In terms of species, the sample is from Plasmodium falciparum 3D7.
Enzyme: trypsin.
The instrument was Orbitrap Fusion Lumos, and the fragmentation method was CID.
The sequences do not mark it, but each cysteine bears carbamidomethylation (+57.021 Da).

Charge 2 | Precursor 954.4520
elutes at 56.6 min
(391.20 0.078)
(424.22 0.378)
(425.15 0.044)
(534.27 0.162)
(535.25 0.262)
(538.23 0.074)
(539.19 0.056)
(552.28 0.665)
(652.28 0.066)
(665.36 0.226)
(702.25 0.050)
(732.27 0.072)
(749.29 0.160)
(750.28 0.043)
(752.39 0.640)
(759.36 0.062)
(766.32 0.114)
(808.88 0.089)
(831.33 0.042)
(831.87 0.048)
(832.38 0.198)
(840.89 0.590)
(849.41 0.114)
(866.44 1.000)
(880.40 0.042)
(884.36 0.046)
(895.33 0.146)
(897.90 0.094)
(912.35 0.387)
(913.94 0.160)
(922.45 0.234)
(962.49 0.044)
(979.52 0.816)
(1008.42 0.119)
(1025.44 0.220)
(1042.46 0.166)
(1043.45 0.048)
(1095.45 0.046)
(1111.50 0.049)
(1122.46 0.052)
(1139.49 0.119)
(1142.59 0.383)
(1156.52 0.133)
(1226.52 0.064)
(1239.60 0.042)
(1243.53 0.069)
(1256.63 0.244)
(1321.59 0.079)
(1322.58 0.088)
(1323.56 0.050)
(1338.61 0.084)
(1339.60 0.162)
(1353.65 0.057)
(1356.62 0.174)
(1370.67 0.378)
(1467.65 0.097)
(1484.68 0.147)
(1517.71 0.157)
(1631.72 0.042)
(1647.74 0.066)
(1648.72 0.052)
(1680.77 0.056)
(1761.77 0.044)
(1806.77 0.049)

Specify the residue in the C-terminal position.
K, that is, lysine.

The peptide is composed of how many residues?
The peptide has 15 residues.

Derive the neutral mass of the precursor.
1906.889 Da = 2 × (m/z − 1.00728).

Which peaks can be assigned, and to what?
ion	m/z
b3	391.20
y3	424.22
internal-NYM[Oxidation]	425.15
y4-H2O	534.27
y4-NH3	535.25
b4	538.23
internal-NYM[Oxidation]N	539.19
y4	552.28
b5	652.28
y5	665.36
b6-NH3	749.29
y6	752.39
y12²⁺	759.36
b6	766.32
y13-CH4SO²⁺	808.88
y13-H2O²⁺	831.87
y13-NH3²⁺	832.38
y13²⁺	840.89
y7-NH3	849.41
y7	866.44
y14²⁺	897.90
b7-NH3	912.35
prec-CH4SO²⁺	922.45
y8-NH3	962.49
y8	979.52
b8-NH3	1025.44
b8	1042.46
b9-NH3	1139.49
y9	1142.59
b9	1156.52
b10-NH3	1226.52
y10-NH3	1239.60
b10	1243.53
y10	1256.63
b11-H2O	1338.61
b11-NH3	1339.60
y11-NH3	1353.65
b11	1356.62
y11	1370.67
b12-NH3	1467.65
b12	1484.68
y12	1517.71
b13	1647.74
y13	1680.77
b14	1761.77

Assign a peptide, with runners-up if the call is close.
INYM[Oxidation]NNYLNSIQYNK
Reliability: confident, 99%
Could also be: none in contention

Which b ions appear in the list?
b3, b4, b5, b6, b8, b9, b10, b11, b12, b13 and b14.